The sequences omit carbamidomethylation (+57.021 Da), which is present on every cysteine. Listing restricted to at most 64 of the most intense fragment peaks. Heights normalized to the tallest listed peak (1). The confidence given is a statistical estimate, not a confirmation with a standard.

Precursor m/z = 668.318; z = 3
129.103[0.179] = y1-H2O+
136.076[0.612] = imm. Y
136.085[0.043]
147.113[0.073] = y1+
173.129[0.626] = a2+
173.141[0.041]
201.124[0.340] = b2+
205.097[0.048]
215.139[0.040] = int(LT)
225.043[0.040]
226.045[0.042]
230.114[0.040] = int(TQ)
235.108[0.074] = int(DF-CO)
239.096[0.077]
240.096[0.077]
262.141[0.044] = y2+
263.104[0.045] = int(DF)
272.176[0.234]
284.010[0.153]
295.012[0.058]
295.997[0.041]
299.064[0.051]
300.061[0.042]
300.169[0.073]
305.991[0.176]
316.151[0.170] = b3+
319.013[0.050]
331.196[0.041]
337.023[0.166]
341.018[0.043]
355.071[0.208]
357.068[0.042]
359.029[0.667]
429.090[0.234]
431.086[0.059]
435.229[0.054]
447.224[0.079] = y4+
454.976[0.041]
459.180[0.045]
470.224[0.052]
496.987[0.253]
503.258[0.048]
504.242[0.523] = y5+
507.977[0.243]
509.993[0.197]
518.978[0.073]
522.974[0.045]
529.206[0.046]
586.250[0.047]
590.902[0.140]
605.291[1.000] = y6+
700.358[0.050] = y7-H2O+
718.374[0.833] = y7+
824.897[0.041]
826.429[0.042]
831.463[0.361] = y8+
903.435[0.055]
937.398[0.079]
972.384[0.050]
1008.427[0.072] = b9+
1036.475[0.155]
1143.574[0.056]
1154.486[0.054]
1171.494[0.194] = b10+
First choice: TVDFTQDSNYLLTGGQDK at M+1 (0.90)
Mods: none
Share of listed intensity explained: 54%
Cleavages seen: 10 of 17
From protein: Serine-threonine kinase receptor-associated protein (STRAP, Q9Y3F4)
Residues: 105-122
Species: Homo sapiens
Precursor neutral mass: 2001.932 Da (M+1 peak)

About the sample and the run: Sample origin: Homo sapiens. Digestion of the proteins employed trypsin. For these spectra the fragmentation method was HCD.